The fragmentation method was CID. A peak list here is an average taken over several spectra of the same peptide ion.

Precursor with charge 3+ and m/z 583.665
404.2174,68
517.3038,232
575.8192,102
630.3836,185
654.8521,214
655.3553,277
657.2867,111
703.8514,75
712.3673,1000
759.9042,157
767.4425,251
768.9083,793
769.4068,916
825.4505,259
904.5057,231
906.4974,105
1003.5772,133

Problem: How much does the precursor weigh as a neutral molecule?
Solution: The calculation (m/z − 1.00728) × 3 returns 1747.973 Da.

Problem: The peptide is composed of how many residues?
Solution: 15 residues long.

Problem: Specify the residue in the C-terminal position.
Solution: Arginine (R).

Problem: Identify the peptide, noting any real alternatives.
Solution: VLIDGTFVHHLLTQR (prob. 0.99)

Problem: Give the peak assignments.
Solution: 404.2174 y3, 517.3038 y4, 575.8192 y9++, 630.3836 y5, 654.8521 y11++, 655.3553 y11++ M+1, 703.8514 y12-NH3++, 712.3673 y12++, 759.9042 y13-H2O++, 767.4425 y6, 768.9083 y13++, 769.4068 y13++ M+1, 825.4505 y14++, 904.5057 y7, 1003.5772 y8

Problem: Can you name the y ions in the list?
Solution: y3, y4, y5, y6, y7, y8, y9, y11, y12, y13 and y14.

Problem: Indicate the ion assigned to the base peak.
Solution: The ion y12++ accounts for m/z 712.3673: the last 12 residues (DGTFVHHLLTQR), charge 2+.